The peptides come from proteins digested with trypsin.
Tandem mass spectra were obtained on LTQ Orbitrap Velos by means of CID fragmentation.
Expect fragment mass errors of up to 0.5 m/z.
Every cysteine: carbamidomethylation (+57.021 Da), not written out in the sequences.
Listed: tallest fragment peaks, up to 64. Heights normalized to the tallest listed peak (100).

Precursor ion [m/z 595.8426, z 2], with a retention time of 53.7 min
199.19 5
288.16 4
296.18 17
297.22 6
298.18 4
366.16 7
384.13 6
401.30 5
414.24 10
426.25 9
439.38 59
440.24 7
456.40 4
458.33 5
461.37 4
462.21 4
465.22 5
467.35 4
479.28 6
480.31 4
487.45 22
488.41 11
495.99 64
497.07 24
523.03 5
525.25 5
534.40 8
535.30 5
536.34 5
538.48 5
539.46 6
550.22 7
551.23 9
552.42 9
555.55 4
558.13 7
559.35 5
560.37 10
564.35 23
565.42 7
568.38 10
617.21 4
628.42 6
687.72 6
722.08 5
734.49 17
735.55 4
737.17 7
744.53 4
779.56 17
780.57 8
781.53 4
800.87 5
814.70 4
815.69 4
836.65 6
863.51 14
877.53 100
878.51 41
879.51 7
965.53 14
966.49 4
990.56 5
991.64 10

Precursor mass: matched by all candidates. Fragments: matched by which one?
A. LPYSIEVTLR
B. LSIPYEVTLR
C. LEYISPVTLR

B, i.e. LSIPYEVTLR. Matching b and y ions: 6 for A, 9 for B and 3 for C.

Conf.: 0.99
Identified fragments: y2 288.16; b3-H2O 296.18; y7++ 439.38; y8++ 495.99; y7 877.53; y7 isotope 878.51; y8 990.56